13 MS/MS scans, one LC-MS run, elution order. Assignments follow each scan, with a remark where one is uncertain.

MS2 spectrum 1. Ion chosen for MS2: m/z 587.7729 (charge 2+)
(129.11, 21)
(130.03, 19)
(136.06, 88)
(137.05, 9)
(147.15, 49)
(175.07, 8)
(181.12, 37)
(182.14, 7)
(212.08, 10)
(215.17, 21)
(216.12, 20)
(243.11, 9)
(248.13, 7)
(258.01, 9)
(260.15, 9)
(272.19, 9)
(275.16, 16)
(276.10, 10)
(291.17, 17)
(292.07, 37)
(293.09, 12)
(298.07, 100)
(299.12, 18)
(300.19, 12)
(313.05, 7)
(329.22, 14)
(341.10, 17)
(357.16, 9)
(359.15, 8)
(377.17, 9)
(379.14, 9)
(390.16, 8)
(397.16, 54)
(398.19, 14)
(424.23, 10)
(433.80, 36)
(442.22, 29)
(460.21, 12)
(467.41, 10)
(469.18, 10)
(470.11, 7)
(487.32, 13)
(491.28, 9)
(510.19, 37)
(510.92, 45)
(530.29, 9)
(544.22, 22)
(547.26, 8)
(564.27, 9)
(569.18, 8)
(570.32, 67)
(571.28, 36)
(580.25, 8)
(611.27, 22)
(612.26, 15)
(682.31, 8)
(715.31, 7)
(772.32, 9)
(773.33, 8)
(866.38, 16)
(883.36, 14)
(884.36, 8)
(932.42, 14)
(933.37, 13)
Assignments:
- y2, 298.07
- y3, 397.16
- y1, 147.15
- y4, 510.19
- b2, 292.07
- y8++, 442.22
- y5, 611.27
- y1-H2O, 129.11
- b2-NH3, 275.16
- y8-NH3, 866.38
- y8, 883.36
- y3 isotope, 398.19
- b5, 564.27
- b3, 379.14
- y8 isotope, 884.36
- b5-NH3, 547.26
- y6, 682.31
Proposed peptide: YQSNATLVC(+47.98)K
P(correct): 90%
Not ruled out: n/a

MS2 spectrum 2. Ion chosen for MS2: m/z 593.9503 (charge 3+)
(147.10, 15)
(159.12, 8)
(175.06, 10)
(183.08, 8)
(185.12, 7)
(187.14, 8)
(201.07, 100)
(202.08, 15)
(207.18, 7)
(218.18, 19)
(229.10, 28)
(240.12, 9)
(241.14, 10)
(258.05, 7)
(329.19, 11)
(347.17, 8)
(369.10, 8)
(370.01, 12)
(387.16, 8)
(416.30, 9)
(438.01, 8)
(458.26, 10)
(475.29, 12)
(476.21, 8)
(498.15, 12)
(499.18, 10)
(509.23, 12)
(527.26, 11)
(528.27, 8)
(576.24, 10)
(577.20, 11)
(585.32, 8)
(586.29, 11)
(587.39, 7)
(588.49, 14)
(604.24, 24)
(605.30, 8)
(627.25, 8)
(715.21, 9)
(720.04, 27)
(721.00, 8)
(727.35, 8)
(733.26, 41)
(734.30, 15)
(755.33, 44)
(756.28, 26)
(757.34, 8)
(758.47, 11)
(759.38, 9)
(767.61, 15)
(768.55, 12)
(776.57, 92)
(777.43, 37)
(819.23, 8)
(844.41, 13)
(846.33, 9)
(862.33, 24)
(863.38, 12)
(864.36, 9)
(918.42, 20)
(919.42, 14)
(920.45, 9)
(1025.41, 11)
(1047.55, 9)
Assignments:
- a2, 201.07
- y12++, 776.57
- b6, 755.33
- y6, 733.26
- b2, 229.10
- y11++, 720.04
- b6 isotope, 756.28
- y5, 604.24
- y7, 862.33
- b7, 918.42
- y2, 218.18
- y6 isotope, 734.30
- y1, 147.10
- b7 isotope, 919.42
- b4, 498.15
- y4, 475.29
- y7 isotope, 863.38
- y3-H2O, 329.19
- y8, 1025.41
- y9++, 577.20
- b8, 1047.55
- y3, 347.17
- a6, 727.35
- b5, 627.25
- y5 isotope, 605.30
Proposed peptide: DLLREQYEEEQEAK
P(correct): 99%
Not ruled out: n/a

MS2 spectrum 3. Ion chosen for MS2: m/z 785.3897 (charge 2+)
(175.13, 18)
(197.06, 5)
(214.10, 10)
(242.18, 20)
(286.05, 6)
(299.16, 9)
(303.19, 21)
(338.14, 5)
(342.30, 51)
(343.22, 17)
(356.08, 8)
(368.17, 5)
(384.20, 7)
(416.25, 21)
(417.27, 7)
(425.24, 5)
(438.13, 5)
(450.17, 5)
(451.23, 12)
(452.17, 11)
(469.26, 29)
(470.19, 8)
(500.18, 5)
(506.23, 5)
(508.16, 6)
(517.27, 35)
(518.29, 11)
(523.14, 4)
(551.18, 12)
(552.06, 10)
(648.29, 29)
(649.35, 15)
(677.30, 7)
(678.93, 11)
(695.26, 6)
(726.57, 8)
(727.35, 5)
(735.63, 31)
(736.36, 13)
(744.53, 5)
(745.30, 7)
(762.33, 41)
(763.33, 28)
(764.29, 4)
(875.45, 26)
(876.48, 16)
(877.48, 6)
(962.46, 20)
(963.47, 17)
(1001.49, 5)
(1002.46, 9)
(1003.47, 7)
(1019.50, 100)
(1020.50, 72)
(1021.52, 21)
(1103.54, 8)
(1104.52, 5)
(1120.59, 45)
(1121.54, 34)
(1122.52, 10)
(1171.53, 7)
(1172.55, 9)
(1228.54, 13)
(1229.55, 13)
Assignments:
- y9, 1019.50
- y9 isotope, 1020.50
- y10, 1120.59
- y6, 762.33
- y4, 517.27
- y10 isotope, 1121.54
- y5, 648.29
- y7, 875.45
- y3, 416.25
- y2, 303.19
- y8, 962.46
- b2, 242.18
- y1, 175.13
- y7 isotope, 876.48
- y5 isotope, 649.35
- b5, 551.18
- y4 isotope, 518.29
- a2, 214.10
- y9-NH3, 1002.46
- b3, 299.16
- y10-NH3, 1103.54
- b7-H2O, 677.30
- y3 isotope, 417.27
- y6-NH3, 745.30
- y9-NH3 isotope, 1003.47
- b7, 695.26
- y2-NH3, 286.05
- y10-NH3 isotope, 1104.52
- y4-NH3, 500.18
- y7++, 438.13
- y9-H2O, 1001.49
- b4, 450.17
- a5, 523.14
Proposed peptide: IKGC(+47.98)TGSLNMTLQR
P(correct): 90%
Not ruled out: n/a

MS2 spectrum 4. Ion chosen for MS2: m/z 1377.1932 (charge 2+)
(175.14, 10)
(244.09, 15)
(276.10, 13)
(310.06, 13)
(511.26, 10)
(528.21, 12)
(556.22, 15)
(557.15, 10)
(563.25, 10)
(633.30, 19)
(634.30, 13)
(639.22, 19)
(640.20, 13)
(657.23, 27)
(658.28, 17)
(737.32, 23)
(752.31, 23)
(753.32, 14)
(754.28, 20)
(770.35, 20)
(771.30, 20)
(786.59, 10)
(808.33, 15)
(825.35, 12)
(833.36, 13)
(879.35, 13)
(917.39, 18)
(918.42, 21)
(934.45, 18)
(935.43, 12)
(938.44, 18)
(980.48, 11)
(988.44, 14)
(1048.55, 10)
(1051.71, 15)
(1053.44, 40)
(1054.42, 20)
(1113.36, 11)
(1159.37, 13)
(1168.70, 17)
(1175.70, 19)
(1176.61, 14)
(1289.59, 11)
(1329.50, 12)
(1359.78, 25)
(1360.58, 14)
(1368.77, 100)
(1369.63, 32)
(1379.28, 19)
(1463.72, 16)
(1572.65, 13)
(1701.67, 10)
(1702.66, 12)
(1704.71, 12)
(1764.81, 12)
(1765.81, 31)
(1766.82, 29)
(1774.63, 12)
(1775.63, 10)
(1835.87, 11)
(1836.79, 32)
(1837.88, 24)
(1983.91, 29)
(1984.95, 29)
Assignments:
- y18, 1836.79
- y17, 1765.81
- y17 isotope, 1766.82
- y19 isotope, 1984.95
- y19, 1983.91
- b6, 657.23
- y18 isotope, 1837.88
- b7-H2O, 752.31
- y9-NH3, 918.42
- b7, 770.35
- b6-H2O, 639.22
- b8, 917.39
- y14, 1463.72
- b5, 556.22
- b7-H2O isotope, 753.32
- b9, 988.44
- y2, 276.10
- a5, 528.21
- y9, 935.43
- y12, 1289.59
- y10, 1048.55
- y1, 175.14
- y5, 563.25
Proposed peptide: FAAEHTIFASNTSSLQITSIAN(+0.98)ATTR
P(correct): 85%
Not ruled out: n/a

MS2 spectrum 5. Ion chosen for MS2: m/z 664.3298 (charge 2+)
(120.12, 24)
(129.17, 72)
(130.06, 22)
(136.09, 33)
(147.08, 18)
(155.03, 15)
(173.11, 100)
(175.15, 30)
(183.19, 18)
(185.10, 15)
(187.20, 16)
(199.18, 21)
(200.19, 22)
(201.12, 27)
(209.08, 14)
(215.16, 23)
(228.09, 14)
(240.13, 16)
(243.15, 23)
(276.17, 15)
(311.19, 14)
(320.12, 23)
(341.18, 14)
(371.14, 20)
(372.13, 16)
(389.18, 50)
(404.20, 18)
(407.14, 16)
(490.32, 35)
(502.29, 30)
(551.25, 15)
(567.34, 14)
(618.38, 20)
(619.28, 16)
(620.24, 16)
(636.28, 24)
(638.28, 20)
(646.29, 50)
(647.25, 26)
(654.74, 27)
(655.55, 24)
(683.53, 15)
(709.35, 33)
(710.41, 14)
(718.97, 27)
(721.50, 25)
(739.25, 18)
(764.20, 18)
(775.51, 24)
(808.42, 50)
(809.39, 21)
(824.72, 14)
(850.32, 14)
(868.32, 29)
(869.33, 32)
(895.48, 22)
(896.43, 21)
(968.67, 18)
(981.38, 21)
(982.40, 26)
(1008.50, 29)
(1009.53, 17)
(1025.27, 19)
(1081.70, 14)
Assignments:
- y1-H2O, 129.17
- y8, 808.42
- b3-H2O, 389.18
- immonium Y, 136.09
- y7, 709.35
- b4-H2O, 502.29
- y10, 1008.50
- y2-NH3, 201.12
- b2, 320.12
- y2-H2O, 200.19
- y8 isotope, 809.39
- b9, 981.38
- y6, 638.28
- y1, 147.08
- y4, 404.20
- y10 isotope, 1009.53
- b3, 407.14
- y7 isotope, 710.41
- y5, 567.34
Proposed peptide: (+27.99)-YQSLVAAYGEAK
P(correct): 90%
Not ruled out: n/a

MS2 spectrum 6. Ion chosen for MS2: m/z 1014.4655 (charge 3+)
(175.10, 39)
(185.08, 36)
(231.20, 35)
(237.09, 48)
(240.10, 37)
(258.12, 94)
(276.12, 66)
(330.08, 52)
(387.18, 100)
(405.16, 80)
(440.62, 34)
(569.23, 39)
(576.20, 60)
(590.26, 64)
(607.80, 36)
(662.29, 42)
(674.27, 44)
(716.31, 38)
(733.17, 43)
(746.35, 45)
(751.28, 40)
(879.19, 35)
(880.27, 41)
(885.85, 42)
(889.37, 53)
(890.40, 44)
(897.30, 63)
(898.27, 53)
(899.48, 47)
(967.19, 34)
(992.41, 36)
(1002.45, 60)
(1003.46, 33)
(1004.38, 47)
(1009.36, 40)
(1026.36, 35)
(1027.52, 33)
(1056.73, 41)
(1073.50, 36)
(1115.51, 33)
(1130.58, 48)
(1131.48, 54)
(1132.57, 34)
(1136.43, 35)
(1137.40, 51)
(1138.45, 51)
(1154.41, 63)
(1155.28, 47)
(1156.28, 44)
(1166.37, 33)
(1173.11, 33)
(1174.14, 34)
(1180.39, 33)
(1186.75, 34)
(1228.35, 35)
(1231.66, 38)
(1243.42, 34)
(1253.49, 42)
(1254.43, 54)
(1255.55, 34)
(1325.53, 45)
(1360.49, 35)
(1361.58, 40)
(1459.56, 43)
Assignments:
- y3, 405.16
- y2, 276.12
- y5, 590.26
- y9, 1154.41
- y7, 897.30
- b9, 1002.45
- b8, 889.37
- b10, 1130.58
- y9 isotope, 1155.28
- y6, 746.35
- b6, 674.27
- y10, 1253.49
- b11, 1231.66
- b19++, 1073.50
- y8, 1026.36
- b9 isotope, 1003.46
Proposed peptide: KMDADLSQLQTEVEEAVQEC(+47.98)RNAEEK
P(correct): 85%
Not ruled out: n/a

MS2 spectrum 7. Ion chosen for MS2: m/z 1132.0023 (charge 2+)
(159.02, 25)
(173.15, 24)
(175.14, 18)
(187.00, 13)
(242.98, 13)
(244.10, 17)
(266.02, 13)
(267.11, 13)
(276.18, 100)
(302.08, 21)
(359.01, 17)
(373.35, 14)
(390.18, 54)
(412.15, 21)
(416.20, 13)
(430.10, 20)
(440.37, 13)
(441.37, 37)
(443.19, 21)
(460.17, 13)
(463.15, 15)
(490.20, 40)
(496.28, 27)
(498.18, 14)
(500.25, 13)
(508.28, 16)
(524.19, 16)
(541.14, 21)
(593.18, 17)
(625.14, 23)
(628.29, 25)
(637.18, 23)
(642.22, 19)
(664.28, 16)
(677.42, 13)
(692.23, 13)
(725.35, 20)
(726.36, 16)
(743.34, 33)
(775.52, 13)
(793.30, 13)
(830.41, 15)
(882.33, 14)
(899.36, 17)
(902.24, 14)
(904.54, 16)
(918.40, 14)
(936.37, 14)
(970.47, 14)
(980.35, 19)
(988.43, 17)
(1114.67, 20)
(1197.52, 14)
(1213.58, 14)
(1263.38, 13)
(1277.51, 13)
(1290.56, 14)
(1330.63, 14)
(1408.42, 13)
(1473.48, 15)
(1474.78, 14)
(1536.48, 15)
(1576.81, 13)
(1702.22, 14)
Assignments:
- y2, 276.18
- y3, 390.18
- y6, 743.34
- y5-NH3, 625.14
- b4-H2O, 412.15
- y4, 541.14
- b4, 430.10
- y6-H2O, 725.35
- y5, 642.22
- y1, 175.14
- y8, 899.36
- b5, 593.18
- b3, 244.10
- y4-NH3, 524.19
- y11, 1213.58
- y9, 970.47
- y8-NH3, 882.33
- b2, 187.00
- b7, 793.30
- y13++, 692.23
Proposed peptide: DAGWYTVSAVNEAGVTTC(+47.98)NTR
P(correct): 90%
Not ruled out: n/a

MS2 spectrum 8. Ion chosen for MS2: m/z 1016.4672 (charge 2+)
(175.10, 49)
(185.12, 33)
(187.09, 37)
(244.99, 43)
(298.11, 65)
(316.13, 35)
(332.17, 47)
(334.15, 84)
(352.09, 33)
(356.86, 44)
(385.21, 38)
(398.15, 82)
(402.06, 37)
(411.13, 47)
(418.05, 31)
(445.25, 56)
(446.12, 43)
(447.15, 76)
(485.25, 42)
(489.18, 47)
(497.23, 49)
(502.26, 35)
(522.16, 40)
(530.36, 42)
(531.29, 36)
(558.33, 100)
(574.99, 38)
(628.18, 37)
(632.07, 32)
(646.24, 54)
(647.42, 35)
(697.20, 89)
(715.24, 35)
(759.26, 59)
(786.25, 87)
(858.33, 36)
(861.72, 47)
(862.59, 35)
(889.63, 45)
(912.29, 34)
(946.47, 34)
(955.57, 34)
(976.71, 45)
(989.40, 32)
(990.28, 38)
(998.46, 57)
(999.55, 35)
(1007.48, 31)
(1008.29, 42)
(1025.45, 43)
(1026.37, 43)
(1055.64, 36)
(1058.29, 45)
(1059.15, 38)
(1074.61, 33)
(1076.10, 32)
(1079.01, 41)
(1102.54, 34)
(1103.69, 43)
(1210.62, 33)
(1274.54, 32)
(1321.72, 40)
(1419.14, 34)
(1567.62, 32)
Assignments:
- b3-H2O, 334.15
- b4-H2O, 447.15
- y7, 759.26
- y6, 646.24
- y3, 332.17
- y10, 1103.69
- y12, 1321.72
- y5, 574.99
- y6-H2O, 628.18
- y8, 858.33
- b3, 352.09
- y9, 989.40
- y14, 1567.62
- parent-H2O++, 1007.48
Proposed peptide: YSTLMDSMNMVLAQ(+0.98)NNAK
P(correct): 60%
Not ruled out: YSTLMDSMNMVLAQN(+0.98)NAK, probability 35%
The site of the modification is ambiguous.

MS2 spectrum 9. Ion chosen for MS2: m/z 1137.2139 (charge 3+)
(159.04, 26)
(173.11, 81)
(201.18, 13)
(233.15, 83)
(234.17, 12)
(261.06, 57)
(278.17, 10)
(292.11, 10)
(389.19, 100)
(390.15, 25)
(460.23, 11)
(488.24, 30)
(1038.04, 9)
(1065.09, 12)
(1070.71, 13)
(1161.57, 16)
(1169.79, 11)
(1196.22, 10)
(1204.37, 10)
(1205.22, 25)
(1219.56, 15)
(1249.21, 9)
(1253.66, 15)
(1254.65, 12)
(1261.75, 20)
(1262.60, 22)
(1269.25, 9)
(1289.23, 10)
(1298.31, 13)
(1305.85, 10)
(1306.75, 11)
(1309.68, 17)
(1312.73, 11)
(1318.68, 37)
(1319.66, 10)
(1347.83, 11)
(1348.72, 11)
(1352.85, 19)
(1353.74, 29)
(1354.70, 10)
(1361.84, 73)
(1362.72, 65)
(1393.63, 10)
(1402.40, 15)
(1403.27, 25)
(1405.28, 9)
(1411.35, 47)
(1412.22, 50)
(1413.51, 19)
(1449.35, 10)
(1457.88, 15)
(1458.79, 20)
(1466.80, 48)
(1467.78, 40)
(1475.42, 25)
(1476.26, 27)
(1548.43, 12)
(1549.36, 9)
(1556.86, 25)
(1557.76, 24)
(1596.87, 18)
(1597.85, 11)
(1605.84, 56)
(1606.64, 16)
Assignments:
- a2, 173.11
- y31-H2O++, 1466.80
- y13, 1353.74
- b16, 1556.86
- b16 isotope, 1557.76
- b25++, 1161.57
- y25++, 1219.56
- b2, 201.18
- y13 isotope, 1354.70
Proposed peptide: SLEKGPSLSADMDGAPSSAVGPGLPPGEGPTGC(+57.02)RR picked at isotope +2
P(correct): 50%
Not ruled out: n/a

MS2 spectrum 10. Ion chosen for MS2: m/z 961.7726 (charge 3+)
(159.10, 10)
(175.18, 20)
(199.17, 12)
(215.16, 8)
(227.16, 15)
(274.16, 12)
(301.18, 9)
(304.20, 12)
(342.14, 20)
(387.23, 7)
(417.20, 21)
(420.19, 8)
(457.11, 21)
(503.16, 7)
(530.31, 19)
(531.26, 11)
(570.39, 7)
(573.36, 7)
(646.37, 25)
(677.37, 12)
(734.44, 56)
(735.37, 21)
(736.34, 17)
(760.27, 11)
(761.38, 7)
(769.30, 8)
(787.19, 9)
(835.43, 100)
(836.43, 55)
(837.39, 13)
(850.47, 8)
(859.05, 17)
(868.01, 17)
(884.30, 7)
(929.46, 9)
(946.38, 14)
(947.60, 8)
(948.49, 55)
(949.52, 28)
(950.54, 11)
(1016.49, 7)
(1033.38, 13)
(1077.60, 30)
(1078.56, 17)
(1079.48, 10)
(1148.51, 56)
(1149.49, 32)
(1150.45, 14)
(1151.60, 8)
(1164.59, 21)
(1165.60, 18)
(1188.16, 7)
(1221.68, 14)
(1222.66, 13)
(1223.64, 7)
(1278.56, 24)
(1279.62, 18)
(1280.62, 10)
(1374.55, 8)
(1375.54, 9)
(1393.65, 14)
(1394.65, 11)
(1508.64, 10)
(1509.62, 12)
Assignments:
- y7, 835.43
- y6, 734.44
- y7 isotope, 836.43
- y8, 948.49
- y9, 1077.60
- y8 isotope, 949.52
- b5, 646.37
- y12, 1278.56
- y6 isotope, 735.37
- y10, 1164.59
- y3, 417.20
- y1, 175.18
- y4, 530.31
- y10 isotope, 1165.60
- y12 isotope, 1279.62
- y9 isotope, 1078.56
- y16-H2O++, 859.05
- y16++, 868.01
- y11, 1221.68
- y13, 1393.65
- y11 isotope, 1222.66
- y5, 677.37
- y2, 304.20
- y13 isotope, 1394.65
- immonium W, 159.10
- y14, 1508.64
- b11, 1375.54
- b7-H2O, 929.46
- b3, 420.19
- b6, 761.38
Proposed peptide: KMC(+57.02)LLN(+0.98)WSDPEDDGGSEITGFIIER
P(correct): 70%
Not ruled out: KMC(+57.02)LLNWSDPEDDGGSEITGFIIER picked at isotope +1, probability 15%

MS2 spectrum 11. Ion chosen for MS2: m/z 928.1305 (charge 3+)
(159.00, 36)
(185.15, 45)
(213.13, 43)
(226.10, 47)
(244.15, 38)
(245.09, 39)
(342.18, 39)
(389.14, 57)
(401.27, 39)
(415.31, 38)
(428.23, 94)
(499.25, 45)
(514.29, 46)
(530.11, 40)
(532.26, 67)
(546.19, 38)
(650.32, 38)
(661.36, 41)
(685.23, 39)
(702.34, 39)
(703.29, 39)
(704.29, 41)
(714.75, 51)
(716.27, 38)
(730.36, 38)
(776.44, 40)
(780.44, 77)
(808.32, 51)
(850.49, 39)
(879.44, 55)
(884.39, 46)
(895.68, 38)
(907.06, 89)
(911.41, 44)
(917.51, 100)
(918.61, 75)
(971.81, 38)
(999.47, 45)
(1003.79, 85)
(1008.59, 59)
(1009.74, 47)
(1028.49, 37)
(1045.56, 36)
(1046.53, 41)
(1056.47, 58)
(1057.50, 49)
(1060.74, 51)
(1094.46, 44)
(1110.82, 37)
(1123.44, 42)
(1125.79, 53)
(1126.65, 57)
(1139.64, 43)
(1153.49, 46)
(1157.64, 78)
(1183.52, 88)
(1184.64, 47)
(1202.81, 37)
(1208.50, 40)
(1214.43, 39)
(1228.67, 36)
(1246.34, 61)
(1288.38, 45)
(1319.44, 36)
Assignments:
- y4, 428.23
- y12, 1157.64
- y11, 1056.47
- y11 isotope, 1057.50
- y9, 884.39
- y5, 499.25
- a2, 185.15
- y10, 999.47
- y13, 1288.38
- b2, 213.13
- b10, 1208.50
- b3, 342.18
- b6, 730.36
Proposed peptide: IVEFLQSFDEITAMTGDGVNDAPALK picked at isotope +1
P(correct): 90%
Not ruled out: n/a

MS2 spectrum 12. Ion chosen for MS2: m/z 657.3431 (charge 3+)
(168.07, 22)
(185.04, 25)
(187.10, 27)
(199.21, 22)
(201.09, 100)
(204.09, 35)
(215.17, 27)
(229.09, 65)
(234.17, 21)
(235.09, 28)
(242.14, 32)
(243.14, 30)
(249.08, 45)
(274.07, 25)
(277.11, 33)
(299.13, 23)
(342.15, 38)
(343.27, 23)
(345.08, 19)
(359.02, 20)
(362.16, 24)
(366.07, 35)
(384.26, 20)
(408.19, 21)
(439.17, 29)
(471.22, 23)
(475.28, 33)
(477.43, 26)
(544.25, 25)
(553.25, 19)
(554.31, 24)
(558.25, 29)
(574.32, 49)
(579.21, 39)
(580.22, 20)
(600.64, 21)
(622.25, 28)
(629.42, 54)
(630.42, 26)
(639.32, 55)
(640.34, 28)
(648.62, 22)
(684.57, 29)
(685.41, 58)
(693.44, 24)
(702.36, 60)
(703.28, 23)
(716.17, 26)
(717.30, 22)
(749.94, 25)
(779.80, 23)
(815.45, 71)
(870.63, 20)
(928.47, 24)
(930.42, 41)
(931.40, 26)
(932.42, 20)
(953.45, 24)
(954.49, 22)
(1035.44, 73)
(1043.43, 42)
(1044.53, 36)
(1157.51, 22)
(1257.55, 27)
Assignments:
- a2, 201.09
- y6, 815.45
- b2, 229.09
- y10++, 629.42
- y8, 1043.43
- y7, 930.42
- y4, 579.21
- b3, 342.15
- y10, 1257.55
- y7 isotope, 931.40
- y5, 716.17
- y12++, 749.94
- y11++, 693.44
- b4, 471.22
- y6++, 408.19
Proposed peptide: DLLELQTLIDVHFEQR picked at isotope +1
P(correct): 60%
Not ruled out: DLLELQ(+0.98)TLIDVHFEQR, probability 25%
A deamidated peptide is hard to tell from a heavier isotope of the unmodified one.

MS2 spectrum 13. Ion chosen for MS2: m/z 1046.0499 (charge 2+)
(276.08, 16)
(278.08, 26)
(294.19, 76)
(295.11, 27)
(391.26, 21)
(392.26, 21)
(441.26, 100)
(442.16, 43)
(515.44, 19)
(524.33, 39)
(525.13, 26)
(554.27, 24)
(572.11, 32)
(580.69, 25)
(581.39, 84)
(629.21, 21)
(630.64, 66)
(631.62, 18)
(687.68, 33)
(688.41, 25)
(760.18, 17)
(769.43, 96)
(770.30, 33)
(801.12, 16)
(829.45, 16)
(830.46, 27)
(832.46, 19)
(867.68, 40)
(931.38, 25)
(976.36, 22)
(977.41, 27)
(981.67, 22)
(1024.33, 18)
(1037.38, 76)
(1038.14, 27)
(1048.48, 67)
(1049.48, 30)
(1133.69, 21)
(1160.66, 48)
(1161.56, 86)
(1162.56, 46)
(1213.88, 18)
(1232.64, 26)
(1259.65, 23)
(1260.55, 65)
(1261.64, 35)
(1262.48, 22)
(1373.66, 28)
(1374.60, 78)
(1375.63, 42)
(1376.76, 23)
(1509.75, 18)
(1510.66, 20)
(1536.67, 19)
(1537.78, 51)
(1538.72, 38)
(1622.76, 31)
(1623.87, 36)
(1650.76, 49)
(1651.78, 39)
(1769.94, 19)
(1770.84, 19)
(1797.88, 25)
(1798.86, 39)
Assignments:
- y3, 441.26
- b13++, 769.43
- b12, 1374.60
- y2, 294.19
- parent-H2O++, 1037.38
- b13, 1537.78
- b14, 1650.76
- b10, 1160.66
- b12 isotope, 1375.63
- y14++, 867.68
- b14 isotope, 1651.78
- b9++, 524.33
- b13 isotope, 1538.72
- y7, 931.38
- b15, 1797.88
- y4, 554.27
- b11, 1259.65
- b8, 976.36
- y16++, 981.67
- b5, 629.21
- y6, 832.46
- a15, 1769.94
- a13, 1509.75
- y2-H2O, 276.08
- b7, 829.45
Proposed peptide: ELDRDTVFALVN(+0.98)YIFFK
P(correct): 85%
Not ruled out: n/a

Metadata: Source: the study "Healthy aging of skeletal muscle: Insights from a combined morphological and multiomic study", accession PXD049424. Sample origin: Homo sapiens. Sample conditions: material: skeletal muscle biopsy; clinical group: healthy (no neuromuscular disorder); extract: whole tissue protein lysate, tryptic digest. Cleavage enzyme: trypsin. Fragmentation was carried out by HCD, with Orbitrap Fusion Lumos as the instrument. Low-resolution MS/MS; allow 0.5 m/z on fragment masses.